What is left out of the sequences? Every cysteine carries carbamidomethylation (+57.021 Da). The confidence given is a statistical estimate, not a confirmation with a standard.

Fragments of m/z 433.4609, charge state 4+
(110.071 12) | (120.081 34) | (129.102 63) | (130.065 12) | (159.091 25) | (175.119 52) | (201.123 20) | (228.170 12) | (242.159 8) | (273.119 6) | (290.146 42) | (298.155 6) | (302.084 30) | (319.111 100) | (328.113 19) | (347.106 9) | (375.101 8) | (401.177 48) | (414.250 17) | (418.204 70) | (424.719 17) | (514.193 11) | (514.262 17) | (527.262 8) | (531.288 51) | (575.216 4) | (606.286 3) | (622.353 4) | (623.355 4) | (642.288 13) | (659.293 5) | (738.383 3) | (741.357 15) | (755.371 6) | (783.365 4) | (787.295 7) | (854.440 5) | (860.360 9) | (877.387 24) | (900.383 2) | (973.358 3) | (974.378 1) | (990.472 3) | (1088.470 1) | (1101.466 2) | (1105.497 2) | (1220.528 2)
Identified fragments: y1 +R (175.119); y4 +DIQ (531.288); b7^2+ (401.177); b9 +YH (1101.466); y4-NH3 (514.262); imm(H) (110.071); imm(W) (159.091)
Interpretation: KANDGEWYHVDIQR
Chance of being right: 0.90
Modified residues: none
Calculated monoisotopic mass: 1729.8172 Da
Error: -1.6 ppm
Taxon: Homo sapiens
Order not shown by the fragments: K1-W7, Y8-H9, D11-Q13

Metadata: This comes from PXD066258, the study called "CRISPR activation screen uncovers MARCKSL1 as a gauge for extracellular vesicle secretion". The sample material stems from Homo sapiens. Enzymatic digestion was performed using trypsin. The fragmentation method was HCD.